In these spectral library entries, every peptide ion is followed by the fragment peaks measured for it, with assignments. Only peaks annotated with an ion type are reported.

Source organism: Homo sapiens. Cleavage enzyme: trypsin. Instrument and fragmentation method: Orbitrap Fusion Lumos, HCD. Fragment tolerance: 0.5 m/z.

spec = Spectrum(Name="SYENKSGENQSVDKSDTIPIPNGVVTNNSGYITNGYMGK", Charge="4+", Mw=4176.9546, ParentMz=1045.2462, x=np.array([204.17, 222.99, 251.01, 335.16, 555.24, 669.18, 752.35, 753.31, 770.37, 771.35, 827.40, 883.36, 884.30, 895.30, 992.42, 1086.53, 1097.05, 1103.48, 1104.53, 1190.58, 1191.62, 1304.58, 1305.56, 1323.63, 1502.68, 1519.77]), intensity=np.array([30, 34, 18, 45, 39, 21, 16, 22, 100, 11, 13, 41, 17, 19, 13, 10, 34, 39, 27, 32, 22, 19, 29, 11, 24, 23]), assignment=["y_2", "a_2", "b_2", "y_3", "y_5", "y_6", "y_7-H2O", "y_7-NH3", "y_7", "y_7 13C", "b_15²⁺", "y_8", "y_8 13C", "b_8", "b_9-NH3 or b_18²⁺", "y_10-NH3", "b_20²⁺", "y_10", "y_10 13C", "y_11", "y_11 13C", "y_12", "b_12-H2O", "b_12", "y_14-NH3", "y_14"])
Match confidence: 99%